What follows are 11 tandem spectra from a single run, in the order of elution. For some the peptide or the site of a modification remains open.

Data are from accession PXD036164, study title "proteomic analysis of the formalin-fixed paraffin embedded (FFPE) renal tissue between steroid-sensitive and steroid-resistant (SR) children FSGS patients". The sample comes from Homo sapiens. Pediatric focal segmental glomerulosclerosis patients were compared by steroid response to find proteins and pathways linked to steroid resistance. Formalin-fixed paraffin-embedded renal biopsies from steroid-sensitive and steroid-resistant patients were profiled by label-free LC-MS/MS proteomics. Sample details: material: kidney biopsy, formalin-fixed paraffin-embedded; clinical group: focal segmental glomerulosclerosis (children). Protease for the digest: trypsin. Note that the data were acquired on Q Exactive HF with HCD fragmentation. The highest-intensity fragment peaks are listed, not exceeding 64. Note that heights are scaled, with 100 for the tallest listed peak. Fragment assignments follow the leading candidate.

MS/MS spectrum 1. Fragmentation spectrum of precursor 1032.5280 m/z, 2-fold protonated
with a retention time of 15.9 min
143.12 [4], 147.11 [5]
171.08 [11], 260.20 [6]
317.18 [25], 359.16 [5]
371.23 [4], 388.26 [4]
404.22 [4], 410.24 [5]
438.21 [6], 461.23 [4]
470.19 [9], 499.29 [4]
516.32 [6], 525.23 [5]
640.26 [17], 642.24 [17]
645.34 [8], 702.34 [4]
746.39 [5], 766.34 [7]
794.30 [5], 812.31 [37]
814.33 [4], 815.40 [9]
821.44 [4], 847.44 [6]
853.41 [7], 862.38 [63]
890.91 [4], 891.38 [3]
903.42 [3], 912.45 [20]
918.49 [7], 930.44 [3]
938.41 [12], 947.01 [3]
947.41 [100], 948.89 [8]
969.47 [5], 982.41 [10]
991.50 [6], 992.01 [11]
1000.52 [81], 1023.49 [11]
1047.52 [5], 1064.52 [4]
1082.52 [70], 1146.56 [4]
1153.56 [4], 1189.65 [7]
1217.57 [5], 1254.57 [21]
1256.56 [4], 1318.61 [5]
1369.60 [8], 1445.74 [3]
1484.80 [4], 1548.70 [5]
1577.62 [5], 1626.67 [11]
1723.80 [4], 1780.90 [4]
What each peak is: y1 +K (147.11); y2 +L (260.20); y3 +Q (388.26); y4 +Q (516.32); y6 +TE (746.39); y7 +T (847.44); y8 +A (918.49); y9 +E (1047.52); y10 +K[Methyl] (1189.65); y12 +QQ (1445.74); b4 (359.16); b10 (1146.56); b11 +A (1217.57); b12 +T (1318.61); b14 +TE (1548.70); y3-NH3 (371.23); y4-NH3 (499.29); b14-NH3^2+ (766.34); prec-CH4SO^2+ (1000.52)
Plausible peptides:
#1 GTAELM[Oxidation]QQK[Methyl]EATTEQQLK (low)

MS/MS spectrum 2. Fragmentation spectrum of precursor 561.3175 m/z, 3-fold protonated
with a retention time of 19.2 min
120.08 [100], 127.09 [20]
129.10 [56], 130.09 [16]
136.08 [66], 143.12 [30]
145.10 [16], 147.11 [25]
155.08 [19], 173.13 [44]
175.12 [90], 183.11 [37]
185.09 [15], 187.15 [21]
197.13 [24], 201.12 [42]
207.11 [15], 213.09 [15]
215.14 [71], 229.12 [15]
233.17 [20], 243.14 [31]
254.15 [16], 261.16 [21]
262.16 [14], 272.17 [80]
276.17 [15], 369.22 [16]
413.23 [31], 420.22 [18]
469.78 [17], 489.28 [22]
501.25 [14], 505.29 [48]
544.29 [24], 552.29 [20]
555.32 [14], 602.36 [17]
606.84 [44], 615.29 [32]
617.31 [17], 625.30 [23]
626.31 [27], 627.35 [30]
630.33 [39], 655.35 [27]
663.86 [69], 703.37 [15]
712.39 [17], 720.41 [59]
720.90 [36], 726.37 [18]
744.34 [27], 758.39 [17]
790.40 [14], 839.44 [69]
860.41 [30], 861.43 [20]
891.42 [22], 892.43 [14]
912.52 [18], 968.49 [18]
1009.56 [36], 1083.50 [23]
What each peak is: y1 +R (175.12); y6 (630.33); y7 +Q (758.39); y11^2+ (606.84); y12^2+ +N (663.86); y13^2+ +L (720.41); b2 +EL (243.14); b6 (655.35); b10^2+ (555.32); y9-H2O^2+ (505.29); a2 (215.14)
Plausible peptides:
#1 ELLNGQK[Dimethyl]LQGPETAR (fairly high)
Modifications: dimethylation on K7
Bond coverage: 8 of 14
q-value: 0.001
Residues the ladder does not order: E1-L2, G5-Q6, K7-L8, P11-A14

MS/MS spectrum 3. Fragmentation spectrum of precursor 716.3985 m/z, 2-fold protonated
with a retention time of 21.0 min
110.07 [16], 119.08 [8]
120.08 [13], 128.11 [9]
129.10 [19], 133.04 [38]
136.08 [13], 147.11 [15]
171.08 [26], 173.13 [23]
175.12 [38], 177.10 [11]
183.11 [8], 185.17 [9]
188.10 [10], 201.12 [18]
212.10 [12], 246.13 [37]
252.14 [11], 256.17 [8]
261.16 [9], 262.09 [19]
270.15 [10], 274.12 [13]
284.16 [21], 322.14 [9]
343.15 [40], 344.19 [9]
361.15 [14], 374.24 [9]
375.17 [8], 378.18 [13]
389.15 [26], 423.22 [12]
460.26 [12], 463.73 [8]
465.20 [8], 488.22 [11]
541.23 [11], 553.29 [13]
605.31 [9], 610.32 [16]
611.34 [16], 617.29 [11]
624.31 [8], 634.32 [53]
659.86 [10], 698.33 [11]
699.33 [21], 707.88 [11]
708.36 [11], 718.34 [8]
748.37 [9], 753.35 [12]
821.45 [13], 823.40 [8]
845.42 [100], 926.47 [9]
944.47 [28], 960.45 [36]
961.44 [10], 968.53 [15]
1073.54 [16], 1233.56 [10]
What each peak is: y1 +R (175.12); y6 (821.45); y7 +F (968.53); y8^2+ +H (553.29); y9^2+ +N (610.32); y10^2+ +V (659.86); b5 (611.34); a2 (185.17); prec-NH3^2+ (707.88); imm. H (110.07); imm. F (120.08)
Plausible peptides:
#1 LVNHFVEEFK[Methyl]R (low)
#2 LVNHFVE[Methyl]EFKR (very low)
#3 LVNHFVEE[Methyl]FKR (very low)
The doubt is over which residue is modified.

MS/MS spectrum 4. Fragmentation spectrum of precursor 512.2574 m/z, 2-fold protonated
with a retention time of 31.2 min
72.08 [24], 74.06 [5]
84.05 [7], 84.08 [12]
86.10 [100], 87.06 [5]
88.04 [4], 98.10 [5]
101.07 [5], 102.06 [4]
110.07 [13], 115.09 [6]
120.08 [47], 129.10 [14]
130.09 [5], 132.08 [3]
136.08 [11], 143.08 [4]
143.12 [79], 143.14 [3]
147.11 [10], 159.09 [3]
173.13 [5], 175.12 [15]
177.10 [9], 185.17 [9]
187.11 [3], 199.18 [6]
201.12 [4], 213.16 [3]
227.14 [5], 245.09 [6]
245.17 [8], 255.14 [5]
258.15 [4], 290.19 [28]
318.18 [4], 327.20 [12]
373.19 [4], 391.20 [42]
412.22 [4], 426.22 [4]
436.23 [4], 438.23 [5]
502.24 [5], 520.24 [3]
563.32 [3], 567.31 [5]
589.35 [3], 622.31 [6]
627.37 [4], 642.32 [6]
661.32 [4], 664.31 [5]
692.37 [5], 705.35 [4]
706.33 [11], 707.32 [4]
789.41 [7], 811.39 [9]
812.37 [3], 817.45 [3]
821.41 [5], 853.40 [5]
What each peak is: y1 +K (147.11); y3 +PM[Oxidation] (391.20); y4 +E (520.24); y5 +W (706.33); y6 +F (853.40); b2 +[Carbamidomethyl]-LF (318.18); y1-H2O (129.10); y1-NH3 (130.09); y3-CH4SO (327.20); y3-H2O (373.19); y4-H2O (502.24); a1 (143.12); a2 (290.19); internal-PM[Oxidation] (245.09); imm. E-H2O (84.05); imm. K-NH3 (84.08); imm. L/I (86.10); imm. E (102.06); imm. F (120.08); imm. W (159.09)
Plausible peptides:
#1 [Carbamidomethyl]-LFWEPM[Oxidation]K (medium)
#2 [Carbamidomethyl]-LFWEP[Oxidation]MK (very low)
The doubt is over which residue is modified.

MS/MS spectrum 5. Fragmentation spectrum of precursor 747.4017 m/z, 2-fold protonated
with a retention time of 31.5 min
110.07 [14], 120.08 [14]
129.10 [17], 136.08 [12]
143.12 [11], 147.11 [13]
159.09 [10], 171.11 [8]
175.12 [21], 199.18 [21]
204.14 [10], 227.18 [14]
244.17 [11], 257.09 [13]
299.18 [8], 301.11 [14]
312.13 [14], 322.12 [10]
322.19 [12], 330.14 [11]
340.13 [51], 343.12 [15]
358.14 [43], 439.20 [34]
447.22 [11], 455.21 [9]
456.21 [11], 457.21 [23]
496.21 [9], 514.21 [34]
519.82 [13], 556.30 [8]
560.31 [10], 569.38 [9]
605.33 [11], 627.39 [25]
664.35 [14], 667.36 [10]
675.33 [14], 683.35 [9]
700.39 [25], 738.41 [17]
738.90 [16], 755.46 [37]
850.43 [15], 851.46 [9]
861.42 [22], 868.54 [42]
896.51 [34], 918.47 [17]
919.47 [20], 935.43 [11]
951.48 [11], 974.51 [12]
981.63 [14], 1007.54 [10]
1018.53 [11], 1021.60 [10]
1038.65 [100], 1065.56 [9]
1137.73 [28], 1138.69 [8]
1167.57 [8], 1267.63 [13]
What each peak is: y1 +K (147.11); y6 (664.35); y7 +W (850.43); y8 +T (951.48); y11 +TTN (1267.63); b2 +IL (227.18); y1-H2O (129.10); a2 (199.18); imm. W (159.09)
Plausible peptides:
#1 ILTTNTWSSE[Methyl]LSK (very low)

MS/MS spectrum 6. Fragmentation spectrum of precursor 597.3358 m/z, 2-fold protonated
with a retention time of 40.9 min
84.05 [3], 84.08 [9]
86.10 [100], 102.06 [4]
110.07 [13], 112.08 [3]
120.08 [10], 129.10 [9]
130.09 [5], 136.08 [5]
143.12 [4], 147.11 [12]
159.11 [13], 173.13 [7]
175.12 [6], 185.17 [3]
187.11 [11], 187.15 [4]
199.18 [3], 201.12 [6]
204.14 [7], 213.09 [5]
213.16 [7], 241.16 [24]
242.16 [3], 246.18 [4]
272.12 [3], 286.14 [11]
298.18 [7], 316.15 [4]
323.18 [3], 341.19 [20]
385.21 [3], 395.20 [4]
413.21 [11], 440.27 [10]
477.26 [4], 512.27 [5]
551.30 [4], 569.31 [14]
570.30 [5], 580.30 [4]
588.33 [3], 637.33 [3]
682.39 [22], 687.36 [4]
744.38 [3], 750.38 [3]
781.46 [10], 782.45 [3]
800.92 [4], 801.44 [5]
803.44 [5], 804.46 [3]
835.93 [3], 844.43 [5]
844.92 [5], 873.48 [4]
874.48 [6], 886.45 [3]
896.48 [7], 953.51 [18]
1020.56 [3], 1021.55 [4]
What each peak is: y1 +K (147.11); y2 +G (204.14); y3 +H (341.19); y4 +V (440.27); y5 +E (569.31); y6 +I (682.39); y7 +V (781.46); y8 +D (896.48); y9 +G (953.51); y9^2+ (477.26); b2 +[Formyl]-VL (241.16); b3 +G (298.18); b4 +D (413.21); b5 +V (512.27); y1-H2O (129.10); y1-NH3 (130.09); y2-NH3 (187.11); y3-H2O (323.18); y5-H2O (551.30); b4-H2O (395.20); a2 (213.16); prec-H2O^2+ (588.33); internal-LGD (286.14); imm. E-H2O (84.05); imm. K-NH3 (84.08); imm. L/I (86.10); imm. E (102.06); imm. H (110.07)
Plausible peptides:
#1 [Formyl]-VLGDVIEVHGK (fairly high)
Modifications: formylation on the N-terminus
Bond coverage: 9 of 10
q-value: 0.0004
Residues the ladder does not order: V1-L2

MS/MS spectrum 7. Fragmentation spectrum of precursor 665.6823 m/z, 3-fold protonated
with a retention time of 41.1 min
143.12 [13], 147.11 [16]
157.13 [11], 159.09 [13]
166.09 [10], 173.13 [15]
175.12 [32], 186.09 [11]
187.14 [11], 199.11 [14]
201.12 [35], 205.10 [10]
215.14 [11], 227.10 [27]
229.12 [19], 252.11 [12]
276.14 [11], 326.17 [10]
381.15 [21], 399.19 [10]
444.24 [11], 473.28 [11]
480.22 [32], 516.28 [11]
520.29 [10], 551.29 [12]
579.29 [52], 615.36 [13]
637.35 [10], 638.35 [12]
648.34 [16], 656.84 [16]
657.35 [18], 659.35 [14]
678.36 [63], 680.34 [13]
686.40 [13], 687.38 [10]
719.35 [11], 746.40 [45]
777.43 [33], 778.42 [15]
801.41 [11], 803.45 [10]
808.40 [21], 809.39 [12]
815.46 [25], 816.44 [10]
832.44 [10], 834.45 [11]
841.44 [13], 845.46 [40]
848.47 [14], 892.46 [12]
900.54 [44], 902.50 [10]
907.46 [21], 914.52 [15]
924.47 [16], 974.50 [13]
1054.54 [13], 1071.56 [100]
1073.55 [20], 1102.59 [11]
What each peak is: y1 +R (175.12); y4 +QLG (473.28); y5 +W (659.35); y6 +S (746.40); y7 +V (845.46); y8 +E (974.50); y9 +P (1071.56); b2 +[Carbamidomethyl]-GH (252.11); b3 +E (381.15); b4 +V (480.22); b5 +V (579.29); b6 +V (678.36); b7 +V (777.43); b8 +M[Oxidation] (924.47); y9-NH3 (1054.54); a5 (551.29); internal-PE-CO (199.11); internal-EV-CO (201.12); internal-PE (227.10); internal-EV (229.12); internal-PEV (326.17); imm. W (159.09)
Plausible peptides:
#1 [Carbamidomethyl]-GHEVVVVM[Oxidation]PEVSWQLGR (low)
#2 GH[Carbamidomethyl]EVVVVM[Oxidation]PEVSWQLGR (very low)
The doubt is over which residue is modified.

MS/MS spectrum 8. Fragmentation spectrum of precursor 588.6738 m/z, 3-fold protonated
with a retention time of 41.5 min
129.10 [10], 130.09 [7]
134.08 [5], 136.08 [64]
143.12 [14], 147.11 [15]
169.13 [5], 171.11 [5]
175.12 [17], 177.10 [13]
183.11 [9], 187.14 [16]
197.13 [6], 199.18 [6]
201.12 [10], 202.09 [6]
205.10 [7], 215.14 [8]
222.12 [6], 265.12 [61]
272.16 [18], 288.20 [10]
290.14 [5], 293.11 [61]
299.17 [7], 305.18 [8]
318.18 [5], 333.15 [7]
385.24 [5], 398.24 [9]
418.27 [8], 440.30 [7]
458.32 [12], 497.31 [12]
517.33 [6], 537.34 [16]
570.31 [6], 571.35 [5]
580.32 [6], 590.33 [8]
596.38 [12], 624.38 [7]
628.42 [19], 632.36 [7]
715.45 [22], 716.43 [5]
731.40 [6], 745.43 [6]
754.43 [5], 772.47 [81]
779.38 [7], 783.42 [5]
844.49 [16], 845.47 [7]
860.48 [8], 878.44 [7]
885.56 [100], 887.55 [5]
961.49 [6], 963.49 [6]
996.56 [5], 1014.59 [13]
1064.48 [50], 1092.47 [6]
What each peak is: y1 +K (147.11); y4 +PPV (440.30); y5 +P (537.34); y6 +S (624.38); b1 +[Carbamidomethyl]-I (171.11); b2 +Q (299.17); b3 +V (398.24); b4 +V (497.31); b5 +V (596.38); y1-H2O (129.10); y1-NH3 (130.09); a1 (143.12)
Plausible peptides:
#1 [Carbamidomethyl]-IQVVVLSASDASPPPVK (low)

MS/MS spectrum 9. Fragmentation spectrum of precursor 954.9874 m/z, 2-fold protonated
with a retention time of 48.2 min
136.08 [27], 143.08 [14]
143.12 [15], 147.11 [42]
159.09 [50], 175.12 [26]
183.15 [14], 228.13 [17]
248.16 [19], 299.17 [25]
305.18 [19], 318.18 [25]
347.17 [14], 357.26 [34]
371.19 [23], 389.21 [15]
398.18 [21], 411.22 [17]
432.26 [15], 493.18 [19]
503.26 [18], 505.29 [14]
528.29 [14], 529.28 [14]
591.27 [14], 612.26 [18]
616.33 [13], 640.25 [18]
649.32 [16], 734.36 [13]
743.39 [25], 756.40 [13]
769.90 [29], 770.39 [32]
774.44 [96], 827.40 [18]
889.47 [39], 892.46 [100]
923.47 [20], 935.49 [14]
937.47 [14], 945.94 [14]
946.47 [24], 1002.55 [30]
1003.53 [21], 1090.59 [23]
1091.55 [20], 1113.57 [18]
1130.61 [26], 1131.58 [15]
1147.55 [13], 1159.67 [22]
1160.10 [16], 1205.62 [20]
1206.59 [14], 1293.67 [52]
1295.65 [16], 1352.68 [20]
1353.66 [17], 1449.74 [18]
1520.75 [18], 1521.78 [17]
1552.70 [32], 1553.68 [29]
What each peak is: y1 +K (147.11); y10 (1090.59); y11 +D (1205.62); y12 +F (1352.68); y13^2+ +W (769.90); y14^2+ +D (827.40); b2 +AA (143.08); b4 +ID (371.19); b10 (1147.55); b14 (1552.70); y13-H2O (1520.75); prec-NH3^2+ (946.47); imm. W (159.09)
Plausible peptides:
#1 AAIDWFDGK[Methyl]EFSGNPIK (medium)
#2 AAIDWFDGKE[Methyl]FSGNPIK (very low)
The doubt is over which residue is modified.

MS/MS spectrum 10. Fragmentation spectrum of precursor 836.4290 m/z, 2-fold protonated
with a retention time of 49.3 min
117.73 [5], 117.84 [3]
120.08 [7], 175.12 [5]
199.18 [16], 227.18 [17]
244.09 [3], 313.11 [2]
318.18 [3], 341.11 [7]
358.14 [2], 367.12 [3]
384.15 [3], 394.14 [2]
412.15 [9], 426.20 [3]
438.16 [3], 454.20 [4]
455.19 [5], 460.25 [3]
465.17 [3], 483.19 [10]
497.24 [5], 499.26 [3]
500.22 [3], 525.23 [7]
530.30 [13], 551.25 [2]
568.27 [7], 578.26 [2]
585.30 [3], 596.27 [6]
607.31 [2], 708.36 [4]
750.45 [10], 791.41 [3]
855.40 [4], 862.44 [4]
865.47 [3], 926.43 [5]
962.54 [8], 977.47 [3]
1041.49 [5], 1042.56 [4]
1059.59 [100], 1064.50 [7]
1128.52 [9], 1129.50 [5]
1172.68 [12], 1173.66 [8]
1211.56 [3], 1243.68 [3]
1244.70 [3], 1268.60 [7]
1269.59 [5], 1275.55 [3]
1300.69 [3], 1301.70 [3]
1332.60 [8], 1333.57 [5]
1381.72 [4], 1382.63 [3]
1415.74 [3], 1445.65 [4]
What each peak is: y1 +R (175.12); y3 +K[Formyl]E (460.25); y4 +F (607.31); y5 +T (708.36); y6 +M[Oxidation] (855.40); y7 +A (926.43); y9 +SD (1128.52); y10 +F (1275.55); y11 +G (1332.60); y12 +L (1445.65); b2 +LL (227.18); y10-CH4SO (1211.56); a2 (199.18); internal-LGF (318.18); imm. F (120.08)
Plausible peptides:
#1 LLLGFSDAM[Oxidation]TFK[Formyl]ER (low)
#2 ILLGFSDAM[Oxidation]TFK[Formyl]ER (low)
The sequence fits with Ile and with Leu.

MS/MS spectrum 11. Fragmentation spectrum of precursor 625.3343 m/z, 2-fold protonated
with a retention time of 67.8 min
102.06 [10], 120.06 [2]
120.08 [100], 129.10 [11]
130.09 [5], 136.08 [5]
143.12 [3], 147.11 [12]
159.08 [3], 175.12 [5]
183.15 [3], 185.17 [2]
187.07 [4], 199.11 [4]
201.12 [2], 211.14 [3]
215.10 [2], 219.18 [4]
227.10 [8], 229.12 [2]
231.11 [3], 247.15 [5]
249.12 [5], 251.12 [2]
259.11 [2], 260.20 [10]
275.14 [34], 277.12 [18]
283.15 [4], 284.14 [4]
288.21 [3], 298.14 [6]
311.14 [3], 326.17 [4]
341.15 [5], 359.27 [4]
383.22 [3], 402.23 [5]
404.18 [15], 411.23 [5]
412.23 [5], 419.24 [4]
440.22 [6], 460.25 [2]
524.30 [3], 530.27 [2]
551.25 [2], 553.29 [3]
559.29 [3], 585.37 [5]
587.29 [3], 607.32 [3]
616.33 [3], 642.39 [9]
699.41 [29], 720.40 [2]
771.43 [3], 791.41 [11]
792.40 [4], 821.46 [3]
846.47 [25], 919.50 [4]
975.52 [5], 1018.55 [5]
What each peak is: y1 +K (147.11); y2 +L (260.20); y3 +V (359.27); y5 +PE (585.37); y6 +G (642.39); y7 +G (699.41); y8 +F (846.47); y9 +E (975.52); b2 +[Formyl]-VF (275.14); b3 +E (404.18); b4 +F (551.25); y1-H2O (129.10); y1-NH3 (130.09); a2 (247.15); internal-PE-CO (199.11); internal-EV-CO (201.12); internal-PE (227.10); internal-EV (229.12); internal-FE (277.12); internal-PEV (326.17); internal-GGPE (341.15); imm. E (102.06); imm. F (120.08)
Plausible peptides:
#1 [Formyl]-VFEFGGPEVLK (fairly high)
Modifications: formylation on the N-terminus
Bond coverage: 8 of 10
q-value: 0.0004
Residues the ladder does not order: V1-F2, P7-E8